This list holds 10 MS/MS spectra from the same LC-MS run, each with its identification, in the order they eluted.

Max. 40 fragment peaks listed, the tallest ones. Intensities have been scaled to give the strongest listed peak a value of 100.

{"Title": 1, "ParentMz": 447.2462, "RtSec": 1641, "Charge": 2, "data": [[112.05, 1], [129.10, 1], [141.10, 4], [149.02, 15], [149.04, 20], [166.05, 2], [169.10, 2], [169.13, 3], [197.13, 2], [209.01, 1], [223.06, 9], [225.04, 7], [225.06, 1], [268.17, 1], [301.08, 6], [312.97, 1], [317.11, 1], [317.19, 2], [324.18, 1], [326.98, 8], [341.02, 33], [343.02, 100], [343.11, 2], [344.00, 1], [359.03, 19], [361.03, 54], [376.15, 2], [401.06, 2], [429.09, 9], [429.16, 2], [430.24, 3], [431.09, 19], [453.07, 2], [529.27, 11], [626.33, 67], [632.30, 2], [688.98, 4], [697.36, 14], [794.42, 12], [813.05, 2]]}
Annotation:
mz,ion
317.19,y3 +RAA
529.27,y5 +PD
626.33,y6 +P
697.36,y7 +A
794.42,y8 +P
197.13,b2 +VP
268.17,b3 +A
169.13,a2
Interpretation: VPAPPDRAA (prob. 0.90); alternatively VPAPADRAP (prob. 0.05)
The evidence is split between these peptides.

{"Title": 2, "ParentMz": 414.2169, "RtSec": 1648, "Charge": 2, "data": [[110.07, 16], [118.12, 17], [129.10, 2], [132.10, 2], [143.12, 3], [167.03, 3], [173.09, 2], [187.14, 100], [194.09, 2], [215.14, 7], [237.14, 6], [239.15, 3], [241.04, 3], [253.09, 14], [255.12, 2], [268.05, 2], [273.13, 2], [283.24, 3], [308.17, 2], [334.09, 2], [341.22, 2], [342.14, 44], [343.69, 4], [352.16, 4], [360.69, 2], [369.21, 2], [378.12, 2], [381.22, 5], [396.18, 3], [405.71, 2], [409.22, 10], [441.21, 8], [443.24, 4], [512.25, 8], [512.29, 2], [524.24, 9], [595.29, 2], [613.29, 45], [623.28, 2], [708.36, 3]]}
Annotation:
mz,ion
342.14,y3 +HDA
441.21,y4 +V
512.25,y5 +A
613.29,y6 +T
215.14,b2 +TL
595.29,y6-H2O
708.36,y7-H2O
369.21,b4-H2O
360.69,b7-H2O^2+
187.14,a2
173.09,internal-TA
237.14,internal-VH
253.09,internal-HD
308.17,internal-AVH
352.16,internal-VHD
409.22,internal-TAVH
110.07,immonium H
Interpretation: TLTAVHDA (prob. 0.99)

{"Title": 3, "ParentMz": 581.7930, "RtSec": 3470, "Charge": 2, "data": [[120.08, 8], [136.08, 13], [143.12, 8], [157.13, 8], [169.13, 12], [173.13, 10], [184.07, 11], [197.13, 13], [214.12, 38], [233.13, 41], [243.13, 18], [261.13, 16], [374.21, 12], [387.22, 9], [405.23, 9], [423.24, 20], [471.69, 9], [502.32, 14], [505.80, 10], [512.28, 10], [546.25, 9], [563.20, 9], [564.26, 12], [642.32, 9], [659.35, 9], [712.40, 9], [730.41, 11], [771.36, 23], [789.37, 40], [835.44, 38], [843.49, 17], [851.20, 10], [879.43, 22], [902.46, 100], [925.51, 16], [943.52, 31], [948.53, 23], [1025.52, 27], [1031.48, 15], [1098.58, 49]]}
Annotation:
mz,ion
789.37,y6
261.13,b2 +M[Oxidation]L
374.21,b3 +L
659.35,b5 +ER
1031.48,b8 +NEE
243.13,y2-H2O
771.36,y6-H2O
197.13,b2-CH4SO
642.32,b5-NH3
233.13,a2
Interpretation: M[Oxidation]LLERNEEL (prob. 0.99)

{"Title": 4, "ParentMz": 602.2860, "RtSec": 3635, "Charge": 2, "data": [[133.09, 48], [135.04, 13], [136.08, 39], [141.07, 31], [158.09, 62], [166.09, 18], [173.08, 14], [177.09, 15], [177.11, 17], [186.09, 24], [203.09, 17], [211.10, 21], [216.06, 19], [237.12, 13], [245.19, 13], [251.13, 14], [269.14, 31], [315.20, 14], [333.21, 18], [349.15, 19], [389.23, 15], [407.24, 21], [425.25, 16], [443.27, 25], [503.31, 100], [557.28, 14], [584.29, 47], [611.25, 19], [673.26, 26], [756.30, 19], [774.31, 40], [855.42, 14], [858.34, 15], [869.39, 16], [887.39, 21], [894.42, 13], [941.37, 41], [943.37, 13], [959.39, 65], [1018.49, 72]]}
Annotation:
mz,ion
245.19,y2 +LL
855.42,y7
1018.49,y8 +Y
186.09,b2 +NA
349.15,b3 +Y
858.34,b7
959.39,b8 +T
941.37,b8-H2O
158.09,a2
136.08,immonium Y
Interpretation: NAYDEHQTLL (prob. 0.90)

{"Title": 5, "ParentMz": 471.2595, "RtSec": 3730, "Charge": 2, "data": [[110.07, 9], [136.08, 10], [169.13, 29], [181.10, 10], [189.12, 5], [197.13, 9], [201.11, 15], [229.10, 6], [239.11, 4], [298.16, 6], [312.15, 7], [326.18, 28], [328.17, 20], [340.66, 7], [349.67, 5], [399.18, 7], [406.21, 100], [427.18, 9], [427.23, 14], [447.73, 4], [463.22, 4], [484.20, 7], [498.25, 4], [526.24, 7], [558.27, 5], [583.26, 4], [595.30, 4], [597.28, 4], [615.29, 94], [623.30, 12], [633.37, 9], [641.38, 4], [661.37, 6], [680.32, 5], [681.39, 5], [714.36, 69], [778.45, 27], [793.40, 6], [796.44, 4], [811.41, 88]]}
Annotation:
mz,ion
189.12,y2 +GI
326.18,y3 +H
681.39,y6 +IEL
778.45,y7 +P
110.07,immonium H
136.08,immonium Y
Interpretation: YPIELHGI (prob. 0.90)
Another precursor seems to contribute: MPVGMTHGL, charge 2, m/z 471.73; its peaks: b2 229.10, b3 328.17, y4 427.23, y5 558.27, y6 615.29, y7 714.36, y8 811.41

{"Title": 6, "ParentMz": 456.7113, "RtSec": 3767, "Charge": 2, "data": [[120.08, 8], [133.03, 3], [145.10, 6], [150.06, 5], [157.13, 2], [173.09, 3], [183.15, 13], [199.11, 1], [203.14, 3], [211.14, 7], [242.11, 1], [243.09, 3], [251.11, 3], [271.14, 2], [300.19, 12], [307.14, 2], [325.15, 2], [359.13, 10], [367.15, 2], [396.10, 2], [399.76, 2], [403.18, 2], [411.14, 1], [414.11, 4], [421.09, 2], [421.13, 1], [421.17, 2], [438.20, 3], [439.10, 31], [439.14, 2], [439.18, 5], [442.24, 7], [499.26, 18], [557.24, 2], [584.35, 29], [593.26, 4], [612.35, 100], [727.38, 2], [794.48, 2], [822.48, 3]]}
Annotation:
mz,ion
150.06,y1 +M
251.11,y2 +T
593.26,y6
173.09,b2 +TA
145.10,a2
120.08,immonium F
Interpretation: TAFPGSTTM (prob. 0.90)

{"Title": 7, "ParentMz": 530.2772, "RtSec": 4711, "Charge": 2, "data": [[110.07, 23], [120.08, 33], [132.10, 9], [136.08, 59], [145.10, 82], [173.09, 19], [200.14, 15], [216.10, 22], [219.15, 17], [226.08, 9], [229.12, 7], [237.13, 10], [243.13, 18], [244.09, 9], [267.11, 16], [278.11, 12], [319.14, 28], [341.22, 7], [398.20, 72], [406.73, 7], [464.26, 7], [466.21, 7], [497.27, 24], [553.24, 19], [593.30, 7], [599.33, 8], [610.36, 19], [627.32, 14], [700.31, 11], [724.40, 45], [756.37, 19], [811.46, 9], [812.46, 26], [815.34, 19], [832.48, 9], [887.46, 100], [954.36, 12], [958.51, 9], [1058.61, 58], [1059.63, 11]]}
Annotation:
mz,ion
132.10,y1 +L
398.20,y3 +HE
497.27,y4 +V
610.36,y5 +L
724.40,y6 +N
887.46,y7 +Y
958.51,y8 +A
173.09,b2 +TA
243.13,y2-H2O
145.10,a2
237.13,internal-VH
267.11,internal-HE
278.11,internal-YN
464.26,internal-NLVH
110.07,immonium H
136.08,immonium Y
Interpretation: TAYNLVHEL (prob. 0.99)
Another precursor seems to contribute: NEDFSFHY, charge 2, m/z 529.72; its peaks: b2 244.09, y2 319.14, y3 466.21, y4 553.24, y5 700.31, y6 815.34

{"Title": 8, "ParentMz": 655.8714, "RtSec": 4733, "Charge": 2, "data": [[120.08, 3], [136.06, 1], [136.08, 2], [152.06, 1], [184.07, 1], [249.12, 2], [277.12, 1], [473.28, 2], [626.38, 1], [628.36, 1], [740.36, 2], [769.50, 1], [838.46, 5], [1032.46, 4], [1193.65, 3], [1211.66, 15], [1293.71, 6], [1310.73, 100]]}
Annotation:
mz,ion
473.28,y4
626.38,b5
838.46,b7 +PD
1193.65,b10 +QAR
1310.73,precursor
Interpretation: RLWGIPDQARV (prob. 0.90)

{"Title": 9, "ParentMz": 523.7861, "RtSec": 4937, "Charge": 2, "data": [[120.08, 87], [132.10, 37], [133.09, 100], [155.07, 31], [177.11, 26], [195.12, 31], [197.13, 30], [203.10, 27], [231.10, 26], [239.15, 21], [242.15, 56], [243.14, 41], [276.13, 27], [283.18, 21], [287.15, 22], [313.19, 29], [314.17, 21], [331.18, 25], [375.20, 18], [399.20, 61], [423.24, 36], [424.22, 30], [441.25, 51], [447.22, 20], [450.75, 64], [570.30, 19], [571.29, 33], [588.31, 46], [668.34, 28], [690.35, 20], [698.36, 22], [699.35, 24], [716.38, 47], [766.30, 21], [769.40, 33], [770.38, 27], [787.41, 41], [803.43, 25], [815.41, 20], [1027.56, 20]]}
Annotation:
mz,ion
132.10,y1 +L
242.15,b2 +QL
313.19,b3 +A
441.25,b4 +Q
588.31,b5 +F
716.38,b6 +Q
787.41,b7 +A
243.14,y2-NH3
314.17,y3-NH3
423.24,b4-H2O
424.22,b4-NH3
570.30,b5-H2O
571.29,b5-NH3
698.36,b6-H2O
699.35,b6-NH3
769.40,b7-H2O
770.38,b7-NH3
276.13,internal-QF
120.08,immonium F
Interpretation: QLAQFQAQL (prob. 0.99)

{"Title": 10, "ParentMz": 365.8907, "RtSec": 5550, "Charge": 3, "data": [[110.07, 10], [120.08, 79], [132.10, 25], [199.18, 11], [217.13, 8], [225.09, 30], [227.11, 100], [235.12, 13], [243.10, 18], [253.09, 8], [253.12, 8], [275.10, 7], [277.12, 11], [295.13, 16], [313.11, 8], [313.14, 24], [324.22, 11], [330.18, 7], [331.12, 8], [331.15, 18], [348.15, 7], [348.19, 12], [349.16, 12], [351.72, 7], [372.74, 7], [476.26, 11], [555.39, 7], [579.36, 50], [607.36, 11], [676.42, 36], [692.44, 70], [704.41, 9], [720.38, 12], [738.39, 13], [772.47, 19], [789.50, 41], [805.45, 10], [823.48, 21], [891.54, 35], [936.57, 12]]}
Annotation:
mz,ion
132.10,y1 +L
738.39,b6
720.38,b6-H2O
217.13,a2
110.07,immonium H
120.08,immonium F
Interpretation: FPHDKLLLL (prob. 0.90)

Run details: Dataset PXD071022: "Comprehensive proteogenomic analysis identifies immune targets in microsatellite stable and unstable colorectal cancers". The origin of the sample is Homo sapiens. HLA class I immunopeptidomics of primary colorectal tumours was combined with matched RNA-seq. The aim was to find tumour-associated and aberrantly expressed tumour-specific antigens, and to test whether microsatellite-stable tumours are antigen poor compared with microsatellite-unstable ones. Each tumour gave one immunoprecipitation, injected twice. The peptides under study were measured in the absence of a protease digestion step. Measured on Orbitrap Ascend.